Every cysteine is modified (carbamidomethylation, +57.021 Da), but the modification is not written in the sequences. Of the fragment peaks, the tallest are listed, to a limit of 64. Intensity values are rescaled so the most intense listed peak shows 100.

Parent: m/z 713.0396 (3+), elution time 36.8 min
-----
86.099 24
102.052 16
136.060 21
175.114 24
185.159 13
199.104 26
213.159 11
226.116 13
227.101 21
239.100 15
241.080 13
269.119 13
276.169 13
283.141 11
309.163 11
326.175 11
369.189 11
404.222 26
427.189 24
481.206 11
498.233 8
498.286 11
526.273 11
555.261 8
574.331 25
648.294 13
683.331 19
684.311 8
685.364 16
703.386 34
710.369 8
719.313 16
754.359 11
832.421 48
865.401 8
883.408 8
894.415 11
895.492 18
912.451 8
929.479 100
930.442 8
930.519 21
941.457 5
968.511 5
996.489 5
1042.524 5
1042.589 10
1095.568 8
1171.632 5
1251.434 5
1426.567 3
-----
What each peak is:
ion	m/z
y1 +R	175.114
y2 +T	276.169
y3 +Q	404.222
y5 +AV	574.331
y6 +E	703.386
y7 +E	832.421
y8 +P	929.479
y9 +L	1042.524
y10 +E	1171.632
b2 +VL	213.159
b8	710.369
b10 +GQ	895.492
b12 +AE	1095.568
y6-18	685.364
y8-17	912.451
a2	185.159
internal PQ	226.116
internal PE	227.101
internal PQG	283.141
internal PEEA	427.189
internal PQGAGS	498.233
immonium L/I	86.099
ID: VLPQGAGSGQAELPEEAVQTR [0.99]
Modified residues: none
Matched intensity: 58%
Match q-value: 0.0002

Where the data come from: Digestion enzyme: trypsin.